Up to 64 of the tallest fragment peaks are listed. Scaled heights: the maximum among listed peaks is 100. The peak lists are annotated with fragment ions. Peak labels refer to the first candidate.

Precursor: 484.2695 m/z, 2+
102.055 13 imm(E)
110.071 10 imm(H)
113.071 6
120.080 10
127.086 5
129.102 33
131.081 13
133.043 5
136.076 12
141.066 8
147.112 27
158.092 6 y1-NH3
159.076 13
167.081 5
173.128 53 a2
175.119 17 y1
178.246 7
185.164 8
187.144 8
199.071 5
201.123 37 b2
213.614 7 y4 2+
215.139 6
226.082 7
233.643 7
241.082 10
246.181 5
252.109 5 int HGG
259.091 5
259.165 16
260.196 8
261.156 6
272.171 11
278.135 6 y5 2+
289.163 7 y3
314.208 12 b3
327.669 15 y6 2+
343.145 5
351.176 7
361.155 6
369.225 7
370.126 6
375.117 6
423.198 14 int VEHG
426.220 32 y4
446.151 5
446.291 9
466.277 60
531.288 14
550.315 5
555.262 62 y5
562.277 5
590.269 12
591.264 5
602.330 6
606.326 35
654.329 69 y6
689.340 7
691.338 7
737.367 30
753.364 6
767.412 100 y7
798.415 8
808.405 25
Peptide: SLLVEHGGR
Estimated confidence: confident, 99%
Modified residues: none | Error: -0.2 ppm | Backbone bonds with an ion: 6 of 8 | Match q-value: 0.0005 | Residues whose order the peaks leave open: S1-L2

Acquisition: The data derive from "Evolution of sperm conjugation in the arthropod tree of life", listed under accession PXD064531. Proteins were subjected to digestion with trypsin. Instrument of acquisition: Orbitrap Fusion Lumos.